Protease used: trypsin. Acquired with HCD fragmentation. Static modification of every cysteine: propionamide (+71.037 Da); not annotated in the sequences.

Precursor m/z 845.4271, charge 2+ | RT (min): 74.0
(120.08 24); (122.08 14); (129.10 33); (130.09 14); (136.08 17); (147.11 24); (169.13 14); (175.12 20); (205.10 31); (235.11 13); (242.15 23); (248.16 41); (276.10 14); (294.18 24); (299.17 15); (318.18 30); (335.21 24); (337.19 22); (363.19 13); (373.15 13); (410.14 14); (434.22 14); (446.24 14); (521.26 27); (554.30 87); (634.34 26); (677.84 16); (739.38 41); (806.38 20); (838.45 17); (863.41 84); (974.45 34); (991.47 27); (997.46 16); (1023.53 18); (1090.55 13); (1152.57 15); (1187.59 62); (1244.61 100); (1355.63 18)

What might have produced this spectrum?
FGLQGPVQGGDLSADTK (0.99)

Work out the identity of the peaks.
120.08: imm F, 129.10: y1-18, 130.09: y1-17, 147.11: y1, 205.10: b2, 242.15: internal LQ, 248.16: y2, 299.17: internal GLQ, 318.18: b3, 363.19: y3, 434.22: y4, 446.24: b4, 521.26: y5, 634.34: y6, 677.84: y14-18^2, 806.38: y8, 863.41: y9, 974.45: y10-17, 991.47: y10, 1090.55: y11, 1152.57: b12-17, 1187.59: y12, 1244.61: y13, 1355.63: y14-17

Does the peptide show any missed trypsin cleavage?
There are none.